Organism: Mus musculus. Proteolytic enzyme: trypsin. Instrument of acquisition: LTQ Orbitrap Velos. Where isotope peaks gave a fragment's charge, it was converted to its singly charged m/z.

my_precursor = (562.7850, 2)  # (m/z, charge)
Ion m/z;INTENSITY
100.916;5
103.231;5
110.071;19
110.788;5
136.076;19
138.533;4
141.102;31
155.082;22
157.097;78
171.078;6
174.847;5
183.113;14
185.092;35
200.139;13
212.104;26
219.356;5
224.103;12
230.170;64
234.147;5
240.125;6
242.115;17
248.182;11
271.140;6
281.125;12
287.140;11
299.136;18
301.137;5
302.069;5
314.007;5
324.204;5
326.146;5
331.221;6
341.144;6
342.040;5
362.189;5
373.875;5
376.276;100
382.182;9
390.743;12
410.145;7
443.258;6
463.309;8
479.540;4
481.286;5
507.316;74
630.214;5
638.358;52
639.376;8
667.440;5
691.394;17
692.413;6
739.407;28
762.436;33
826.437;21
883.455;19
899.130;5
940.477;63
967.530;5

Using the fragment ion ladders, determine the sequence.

Precursor (2+) at m/z 562.7850: neutral mass 1123.555 Da.

For the y series, read from the C-terminus and start from water plus a proton (19.018):
y1 376.276: +357.258 = K(+229.16)
y2 507.316: +131.040 = M
y3 638.358: +131.042 = M
y4 739.407: +101.049 = T
y5 826.437: +87.030 = S
y6 883.455: +57.018 = G
y7 940.477: +57.022 = G
What remains between the final y ion and the whole peptide (MH+)? 184.09 = a gap (could be P + S, in either order)

b ions: N-terminus first, starting mass one proton (1.007):
b2 185.092: +184.085 = a gap (could be P + S, in either order)
b3 242.115: +57.023 = G
b4 299.136: +57.021 = G

From these steps alone: [gap 184.085]GGSTMMK[TMT6plex].

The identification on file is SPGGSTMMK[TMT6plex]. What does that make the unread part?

184.085 Da is SP, whose residues add up to 184.085.
Its calculated mass is 1123.557 Da, and the precursor gives 1123.555.

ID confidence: 99%
Annotation: 376.28 = y1 | 157.10 = a2 | 507.32 = y2 | 230.17 = cleaved tag | 940.48 = y7 | 638.36 = y3 | 185.09 = b2 | 739.41 = y4 | 212.10 = internal-PGG | 155.08 = internal-PG | 826.44 = y5 | 883.46 = y6 | 299.14 = b4 | 242.12 = b3 | 281.13 = b4-H2O | 224.10 = b3-H2O | 271.14 = a4